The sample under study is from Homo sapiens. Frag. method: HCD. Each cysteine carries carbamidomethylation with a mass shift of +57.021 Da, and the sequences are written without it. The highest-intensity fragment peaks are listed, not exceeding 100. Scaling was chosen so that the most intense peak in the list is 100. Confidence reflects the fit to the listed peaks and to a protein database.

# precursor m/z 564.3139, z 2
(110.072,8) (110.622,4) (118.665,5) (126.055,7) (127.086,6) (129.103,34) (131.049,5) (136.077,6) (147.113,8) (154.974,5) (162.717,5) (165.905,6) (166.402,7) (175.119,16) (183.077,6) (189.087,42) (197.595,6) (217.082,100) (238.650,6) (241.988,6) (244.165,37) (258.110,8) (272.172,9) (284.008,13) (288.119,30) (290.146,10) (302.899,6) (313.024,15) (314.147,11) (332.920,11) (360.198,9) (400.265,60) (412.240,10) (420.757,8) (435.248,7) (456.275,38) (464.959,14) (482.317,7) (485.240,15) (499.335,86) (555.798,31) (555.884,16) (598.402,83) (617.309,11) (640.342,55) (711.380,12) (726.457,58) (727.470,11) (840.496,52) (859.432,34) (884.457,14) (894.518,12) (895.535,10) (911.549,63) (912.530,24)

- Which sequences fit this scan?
  SEANQVVRPK
Confidence: near certain, 99%

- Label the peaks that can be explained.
  147.113 is y1 | 244.165 is y2 | 400.265 is y3 | 499.335 is y4 | 598.402 is y5 | 726.457 is y6 | 840.496 is y7 | 420.757 is y7++ | 911.549 is y8 | 456.275 is y8++ | 217.082 is b2 | 288.119 is b3 | 884.457 is b8 | 129.103 is y1-H2O | 412.240 is y7-NH3++ | 894.518 is y8-NH3 | 189.087 is a2 | 555.798 is parent-NH3++ | 314.147 is internal ANQ

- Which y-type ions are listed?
  y1, y2, y3, y4, y5, y6, y7 and y8.

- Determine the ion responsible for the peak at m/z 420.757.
  m/z 420.757 is assigned as y7++, that is, the last 7 residues (NQVVRPK), charge 2+.

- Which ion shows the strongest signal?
  At m/z 217.082 the ion is b2, which denotes the first 2 residues (SE), charge 1+.

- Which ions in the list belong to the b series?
  b2, b3 and b8.